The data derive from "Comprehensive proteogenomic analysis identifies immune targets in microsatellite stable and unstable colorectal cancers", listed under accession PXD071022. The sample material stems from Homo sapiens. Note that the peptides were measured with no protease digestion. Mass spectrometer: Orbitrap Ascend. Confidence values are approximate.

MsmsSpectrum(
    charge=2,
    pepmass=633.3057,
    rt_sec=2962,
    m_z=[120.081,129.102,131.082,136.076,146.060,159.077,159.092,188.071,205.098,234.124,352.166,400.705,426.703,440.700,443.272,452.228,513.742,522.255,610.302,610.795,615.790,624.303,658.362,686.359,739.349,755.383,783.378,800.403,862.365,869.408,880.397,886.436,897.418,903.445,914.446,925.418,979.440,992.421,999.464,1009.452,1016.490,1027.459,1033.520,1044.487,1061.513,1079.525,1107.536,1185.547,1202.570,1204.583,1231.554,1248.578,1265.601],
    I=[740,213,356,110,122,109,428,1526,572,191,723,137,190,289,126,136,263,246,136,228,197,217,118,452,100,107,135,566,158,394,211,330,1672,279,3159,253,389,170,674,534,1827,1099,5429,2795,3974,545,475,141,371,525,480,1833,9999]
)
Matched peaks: y1 (205.098), y2 (352.166), y7 (979.440), y8 (1107.536), b2 (159.077), b4 (443.272), b6 (686.359), b7 (800.403), b7 2+ (400.705), b8 (914.446), b9 (1061.513), b7-NH3 (783.378), b8-NH3 (897.418), b9-NH3 (1044.487), b9-H2O 2+ (522.255), a2 (131.082), a6 (658.362), a9 (1033.520), precursor-H2O 2+ (624.303), precursor (1265.601), imm F (120.081), imm W (159.092)
Possible identities: {"SAKRNENNFW": "99%"}
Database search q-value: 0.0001
Protein's organism: Homo sapiens
Measured neutral mass: 1264.597 Da
Residues whose order the peaks leave open: S1-A2, N5-E6